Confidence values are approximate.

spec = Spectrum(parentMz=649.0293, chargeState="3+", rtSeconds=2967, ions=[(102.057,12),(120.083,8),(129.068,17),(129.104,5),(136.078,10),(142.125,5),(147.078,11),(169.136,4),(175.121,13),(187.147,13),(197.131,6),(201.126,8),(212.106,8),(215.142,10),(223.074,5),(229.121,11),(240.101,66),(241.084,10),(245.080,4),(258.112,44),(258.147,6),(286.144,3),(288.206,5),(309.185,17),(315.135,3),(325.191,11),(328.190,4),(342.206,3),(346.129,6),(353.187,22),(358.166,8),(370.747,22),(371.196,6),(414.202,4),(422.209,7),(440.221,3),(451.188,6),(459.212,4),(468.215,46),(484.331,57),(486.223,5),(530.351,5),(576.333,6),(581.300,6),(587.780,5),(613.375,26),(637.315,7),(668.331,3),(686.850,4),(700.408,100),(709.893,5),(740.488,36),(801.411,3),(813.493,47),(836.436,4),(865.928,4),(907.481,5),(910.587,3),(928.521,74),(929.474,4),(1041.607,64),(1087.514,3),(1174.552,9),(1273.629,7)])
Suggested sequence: VGEQIESEYGIPIINKR
Assignment confidence: 90%
Chemical formula: C86H141N23O28
Theoretical neutral mass: 1944.0316 Da
Backbone bonds with an ion: 7 of 16
Order not fixed by the main ion series: V1-E3, E6-Y9, G10-I11, P12-I13, I14-K16
Annotation:
740.488: y6
370.747: y6²⁺
175.121: y1
102.057: E immonium
136.078: Y immonium
258.147: a3
530.351: y4
709.893: y12²⁺
129.104: a2
414.202: b4
910.587: y8
286.144: b3
Likely also present: LTEDLVVSGTFYDKNDK (3+), giving b2 215.142, b4 459.212, y9 1087.514, y10 1174.552, y11 1273.629

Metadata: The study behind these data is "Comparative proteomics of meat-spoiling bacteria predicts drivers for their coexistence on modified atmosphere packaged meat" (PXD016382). Sample conditions: material: bacterial cells; medium: meat simulation medium; time: exponential growth phase. The proteins had been digested by trypsin. For these measurements the instrument was Q Exactive HF-X and fragmentation was done by HCD.